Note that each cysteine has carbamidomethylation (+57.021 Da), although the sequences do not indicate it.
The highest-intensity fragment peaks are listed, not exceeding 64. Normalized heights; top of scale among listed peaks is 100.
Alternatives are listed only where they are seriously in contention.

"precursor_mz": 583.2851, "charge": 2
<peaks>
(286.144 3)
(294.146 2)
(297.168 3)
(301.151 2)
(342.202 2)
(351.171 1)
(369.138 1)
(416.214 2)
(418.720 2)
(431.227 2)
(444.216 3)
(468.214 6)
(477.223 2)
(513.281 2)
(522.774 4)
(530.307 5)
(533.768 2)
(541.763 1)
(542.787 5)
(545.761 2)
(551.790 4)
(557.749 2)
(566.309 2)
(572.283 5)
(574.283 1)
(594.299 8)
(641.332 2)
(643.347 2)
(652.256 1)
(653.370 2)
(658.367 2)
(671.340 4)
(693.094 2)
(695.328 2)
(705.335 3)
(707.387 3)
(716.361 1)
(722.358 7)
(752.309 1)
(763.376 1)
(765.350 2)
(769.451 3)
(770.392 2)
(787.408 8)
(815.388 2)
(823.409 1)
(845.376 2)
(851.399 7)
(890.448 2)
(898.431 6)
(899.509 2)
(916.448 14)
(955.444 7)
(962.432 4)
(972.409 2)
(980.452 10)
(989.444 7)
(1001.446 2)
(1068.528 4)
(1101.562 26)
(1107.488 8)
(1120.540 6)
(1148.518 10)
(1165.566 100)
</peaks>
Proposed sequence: GKEEQVNSM(+15.99)K - confident
PTMs: oxidation on M9
Cleavages seen: 6 of 9
Measured neutral mass: 1164.556 Da
Interpreted peaks: 294.146 is y2, 431.227 is y4-CH4SO, 444.216 is b4, 477.223 is y4-H2O, 545.761 is y9-H2O²⁺, 572.283 is b5, 574.283 is p-H2O²⁺, 594.299 is y5, 643.347 is a6, 671.340 is b6, 705.335 is y6-NH3, 722.358 is y6, 787.408 is y7-CH4SO, 851.399 is y7, 916.448 is y8-CH4SO, 962.432 is y8-H2O, 980.452 is y8, 1001.446 is b9-H2O, 1165.566 is p

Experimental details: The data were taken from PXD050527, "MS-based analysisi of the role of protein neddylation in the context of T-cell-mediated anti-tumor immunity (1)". The biological material was derived from Mus musculus. The study asks how protein neddylation (NEDD8 conjugation, dependent on NAE1) shapes CD8+ T-cell anti-tumor function. Proteomes of activated NAE1-knockout CD8+ T cells and of CD8+ T cells treated with the neddylation inhibitor MLN4924 were compared with controls, and NEDD8 interactors were examined. Sample conditions: extract: SDS-PAGE lane, in-gel tryptic digest. Peptides were generated by digestion with trypsin. Instrument used: timsTOF Pro.